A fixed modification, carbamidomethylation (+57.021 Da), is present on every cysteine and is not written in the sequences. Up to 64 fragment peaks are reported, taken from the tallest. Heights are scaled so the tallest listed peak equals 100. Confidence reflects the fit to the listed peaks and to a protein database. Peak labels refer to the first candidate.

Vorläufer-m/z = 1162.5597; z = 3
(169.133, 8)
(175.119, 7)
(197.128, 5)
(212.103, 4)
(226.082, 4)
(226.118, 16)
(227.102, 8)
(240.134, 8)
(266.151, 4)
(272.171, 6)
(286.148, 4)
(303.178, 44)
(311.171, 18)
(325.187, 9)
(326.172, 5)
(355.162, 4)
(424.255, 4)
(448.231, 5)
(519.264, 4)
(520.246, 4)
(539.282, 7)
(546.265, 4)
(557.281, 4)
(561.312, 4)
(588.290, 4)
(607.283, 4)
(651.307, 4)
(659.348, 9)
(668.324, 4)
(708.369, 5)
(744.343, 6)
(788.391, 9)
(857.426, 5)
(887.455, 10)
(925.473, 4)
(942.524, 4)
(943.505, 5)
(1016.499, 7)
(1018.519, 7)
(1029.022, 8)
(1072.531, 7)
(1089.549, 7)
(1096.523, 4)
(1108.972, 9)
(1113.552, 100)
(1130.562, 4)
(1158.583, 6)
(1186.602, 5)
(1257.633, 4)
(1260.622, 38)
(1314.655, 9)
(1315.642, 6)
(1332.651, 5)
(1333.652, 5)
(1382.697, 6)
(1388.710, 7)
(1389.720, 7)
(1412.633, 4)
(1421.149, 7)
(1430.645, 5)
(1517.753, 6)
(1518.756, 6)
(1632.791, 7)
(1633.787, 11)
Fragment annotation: 175.12 [y1]; 303.18 [y2]; 546.27 [y4]; 659.35 [y5]; 788.39 [y6]; 887.46 [y7]; 1016.50 [y8]; 1113.55 [y9]; 557.28 [y9++]; 1260.62 [y10]; 1388.71 [y11]; 1517.75 [y12]; 1632.79 [y13]; 651.31 [b12++]; 1430.65 [b13]; 286.15 [y2-NH3]; 1096.52 [y9-NH3]; 1332.65 [b13-H3PO4]; 1412.63 [b13-H2O]; 1186.60 [b22-H3PO4++]; 169.13 [int(PV-CO)]; 197.13 [int(PV)]; 212.10 [int(PN)]; 227.10 [int(EP)]; 311.17 [int(PNV)]; 326.17 [int(EPV)]; 424.26 [int(PVNI)]; 448.23 [int(PNVH)]; 539.28 [int(PVNID)]; 561.31 [int(PNVHI)]; 668.32 [int(PVNIDE)]; 1333.65 [b13-H3PO4 13C]; 1389.72 [y11 13C]; 1518.76 [y12 13C]; 1633.79 [y13 13C]
Proposed peptide: S[Phospho]SSAPNVHINTIEPVNIDEKFPEVELQDQR [45%]; SSS[Phospho]APNVHINTIEPVNIDEKFPEVELQDQR [25%]; SS[Phospho]SAPNVHINTIEPVNIDEKFPEVELQDQR [10%]; SSSAPNVHINT[Phospho]IEPVNIDEKFPEVELQDQR [10%]

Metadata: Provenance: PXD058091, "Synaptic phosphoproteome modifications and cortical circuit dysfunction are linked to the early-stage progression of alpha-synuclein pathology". The sample is from Mus musculus. Recorded for this sample: strain: C57; material: sensorimotor cortex homogenate; treatment: alpha-synuclein preformed fibrils; time: 3 months post-injection; extract: phosphopeptide enrichment (PolyMAC). Cleaved with trypsin. Mass spectrometer: Orbitrap Fusion Lumos. Fragmentation method: HCD.